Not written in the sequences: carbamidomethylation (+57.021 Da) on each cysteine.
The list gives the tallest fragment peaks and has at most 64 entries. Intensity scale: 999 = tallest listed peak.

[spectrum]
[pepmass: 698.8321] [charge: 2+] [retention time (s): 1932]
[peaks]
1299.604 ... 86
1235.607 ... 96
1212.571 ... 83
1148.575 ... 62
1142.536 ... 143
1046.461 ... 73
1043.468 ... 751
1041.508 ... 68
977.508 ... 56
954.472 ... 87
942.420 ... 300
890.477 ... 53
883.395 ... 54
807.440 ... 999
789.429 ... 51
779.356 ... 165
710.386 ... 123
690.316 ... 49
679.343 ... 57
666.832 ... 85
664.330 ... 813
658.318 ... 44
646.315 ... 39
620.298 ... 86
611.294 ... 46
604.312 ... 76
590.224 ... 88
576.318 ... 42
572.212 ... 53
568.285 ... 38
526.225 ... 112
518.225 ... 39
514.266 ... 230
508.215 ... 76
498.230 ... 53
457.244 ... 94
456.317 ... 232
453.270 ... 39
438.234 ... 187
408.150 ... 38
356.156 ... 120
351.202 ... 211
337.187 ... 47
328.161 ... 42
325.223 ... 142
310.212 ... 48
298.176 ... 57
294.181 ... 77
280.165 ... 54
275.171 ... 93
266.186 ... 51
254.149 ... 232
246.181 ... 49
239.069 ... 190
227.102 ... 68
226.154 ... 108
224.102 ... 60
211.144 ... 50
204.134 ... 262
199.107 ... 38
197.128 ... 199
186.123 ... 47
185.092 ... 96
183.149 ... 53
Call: PSGNSM[Oxidation]PPVYFGK
Posterior probability: 0.99
Modifications: oxidation on M6
Formula: C63H93N15O19S
Mass error: +0.3 ppm
Bond coverage: 9 of 12
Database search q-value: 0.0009
Organism: Chaetomium thermophilum
Cleavage: one end was not made by the enzyme
Residues the ladder does not order: G3-N4, P8-V9, G12-K13
Peaks accounted for: 204.13: y2, 351.20: y3, 514.27: y4, 710.39: y6, 807.44: y7, 954.47: y8, 1041.51: y9, 1212.57: y11, 1299.60: y12, 185.09: b2, 356.16: b4, 590.22: b6, 883.40: b9, 1046.46: b10, 186.12: y2-H2O, 890.48: y8-CH4SO, 977.51: y9-CH4SO, 1148.58: y11-CH4SO, 1235.61: y12-CH4SO, 224.10: b3-H2O, 526.23: b6-CH4SO, 572.21: b6-H2O, 328.16: a4, 666.83: precursor-CH4SO 2+, 690.32: precursor-NH3 2+, 294.18: PPV internal, 457.24: PPVY internal, 604.31: PPVYF internal

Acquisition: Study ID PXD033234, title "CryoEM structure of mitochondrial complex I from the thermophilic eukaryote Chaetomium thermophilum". Sample from Thermochaetoides thermophila. The sample: material: purified mitochondrial complex I. The peptides come from proteins digested with trypsin. The mass spectrometer used was Orbitrap Fusion Lumos, with HCD as the fragmentation method.